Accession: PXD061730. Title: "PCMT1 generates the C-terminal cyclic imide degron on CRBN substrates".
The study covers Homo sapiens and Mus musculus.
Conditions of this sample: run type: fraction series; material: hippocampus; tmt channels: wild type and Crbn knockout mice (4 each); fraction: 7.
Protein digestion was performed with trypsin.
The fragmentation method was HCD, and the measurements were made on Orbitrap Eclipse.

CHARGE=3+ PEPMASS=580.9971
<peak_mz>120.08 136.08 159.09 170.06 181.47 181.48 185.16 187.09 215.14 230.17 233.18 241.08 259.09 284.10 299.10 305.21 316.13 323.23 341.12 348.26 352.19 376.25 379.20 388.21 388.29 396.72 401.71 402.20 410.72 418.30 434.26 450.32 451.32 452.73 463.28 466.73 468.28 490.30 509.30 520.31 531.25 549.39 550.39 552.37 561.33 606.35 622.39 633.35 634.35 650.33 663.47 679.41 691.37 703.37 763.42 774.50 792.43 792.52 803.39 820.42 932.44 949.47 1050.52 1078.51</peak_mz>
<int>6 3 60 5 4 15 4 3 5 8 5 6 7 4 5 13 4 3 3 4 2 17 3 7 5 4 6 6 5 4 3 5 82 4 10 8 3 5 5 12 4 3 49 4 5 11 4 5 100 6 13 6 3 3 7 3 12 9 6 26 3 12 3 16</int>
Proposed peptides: {"[TMTpro]-ASGNWEELVK[TMTpro]": "very strong"}
Calculated mass: 1739.9703 Da | Error: -0.5 ppm | Intensity explained: 70% | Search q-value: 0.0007 | Neutral mass: 1739.969 Da | Termini: one end was not made by the enzyme | Residues whose order the peaks leave open: none
Annotated peaks:
- 159.09: W immonium
- 241.08: int. EE-H2O
- 259.09: int. EE
- 305.21: intact tag
- 316.13: int. WE
- 348.26: a1
- 376.25: b1
- 451.32: y1
- 463.28: b2
- 520.31: b3
- 550.39: y2
- 606.35: a4
- 634.35: b4
- 663.47: y3
- 774.50: y4-H2O
- 792.43: a5
- 792.52: y4
- 820.42: b5
- 932.44: b6-NH3
- 949.47: b6
- 1050.52: a7
- 1078.51: b7